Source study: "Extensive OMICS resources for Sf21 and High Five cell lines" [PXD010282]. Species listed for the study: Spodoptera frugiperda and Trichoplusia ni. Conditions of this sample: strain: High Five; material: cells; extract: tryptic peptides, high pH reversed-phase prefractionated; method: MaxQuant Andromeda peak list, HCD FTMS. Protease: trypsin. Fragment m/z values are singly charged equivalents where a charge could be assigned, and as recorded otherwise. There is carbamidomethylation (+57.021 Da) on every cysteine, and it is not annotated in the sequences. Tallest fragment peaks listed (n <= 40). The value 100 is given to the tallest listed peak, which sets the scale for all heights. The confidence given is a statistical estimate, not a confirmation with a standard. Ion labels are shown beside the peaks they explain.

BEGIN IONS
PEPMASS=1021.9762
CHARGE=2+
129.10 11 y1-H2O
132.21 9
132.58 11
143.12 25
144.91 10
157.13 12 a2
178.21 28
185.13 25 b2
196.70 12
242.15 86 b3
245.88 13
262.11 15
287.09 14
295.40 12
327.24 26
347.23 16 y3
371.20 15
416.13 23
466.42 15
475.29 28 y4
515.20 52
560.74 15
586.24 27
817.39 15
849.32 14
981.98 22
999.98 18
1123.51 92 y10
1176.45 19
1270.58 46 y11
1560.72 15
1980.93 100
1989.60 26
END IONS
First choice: LAGIEDSSFGMDDMVQSLK (prob. 90%)
Modifications: none
Error: +2.1 ppm
Explained intensity: 36%
Bonds covered: 6 of 18